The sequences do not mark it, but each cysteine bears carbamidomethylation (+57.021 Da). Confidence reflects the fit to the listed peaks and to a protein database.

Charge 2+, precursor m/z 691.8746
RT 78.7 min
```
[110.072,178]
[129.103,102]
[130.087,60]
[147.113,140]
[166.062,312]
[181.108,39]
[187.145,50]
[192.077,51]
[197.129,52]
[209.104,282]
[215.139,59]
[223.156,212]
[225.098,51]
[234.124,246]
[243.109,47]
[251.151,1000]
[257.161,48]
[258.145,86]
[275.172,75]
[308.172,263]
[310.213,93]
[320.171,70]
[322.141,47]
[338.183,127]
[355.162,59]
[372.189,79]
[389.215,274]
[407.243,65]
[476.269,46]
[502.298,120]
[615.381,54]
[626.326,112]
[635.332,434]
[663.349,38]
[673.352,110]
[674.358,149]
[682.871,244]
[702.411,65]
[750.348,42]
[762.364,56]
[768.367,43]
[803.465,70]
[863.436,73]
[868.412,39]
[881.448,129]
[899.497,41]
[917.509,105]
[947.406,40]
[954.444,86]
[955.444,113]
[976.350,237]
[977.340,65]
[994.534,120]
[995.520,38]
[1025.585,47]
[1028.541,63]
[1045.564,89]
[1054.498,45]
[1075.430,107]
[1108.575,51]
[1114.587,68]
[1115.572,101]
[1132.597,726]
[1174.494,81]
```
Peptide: LHSQNTSLINQK [very high, 99%]
Chemical formula: C58H99N19O20
Bond coverage: 11 of 11
Neutral mass: 1381.735 Da
Order taken from the database: none
Peak labels: 251.151 b2, 1132.597 y10, 635.332 y11²⁺, 389.215 y3, 682.871 p-H2O²⁺, 223.156 a2, 110.072 H immonium, 147.113 y1, 881.448 b8, 338.183 b3, 994.534 b9, 502.298 y4, 626.326 y11-H2O²⁺, 917.509 y8, 129.103 y1-H2O, 1115.572 y10-NH3, 1045.564 y9, 258.145 y2-NH3, 372.189 y3-NH3, 275.172 y2, 863.436 b8-H2O, 320.171 b3-H2O, 803.465 y7, 1114.587 y10-H2O, 702.411 y6, 1028.541 y9-NH3, 130.087 y1-NH3, 615.381 y5, 225.098 int HS, 1108.575 b10, 257.161 y2-H2O, 243.109 int QN, 768.367 b7, 750.348 b7-H2O, 899.497 y8-H2O

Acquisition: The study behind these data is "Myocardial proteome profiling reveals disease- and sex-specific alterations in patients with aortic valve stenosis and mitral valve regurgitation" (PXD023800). Source species: Homo sapiens. Sample conditions: run type: pooled QC; method: Q Exactive HF-X, label-free data-dependent acquisition, unfractionated. Digestion protease: trypsin. The data were collected using HCD fragmentation.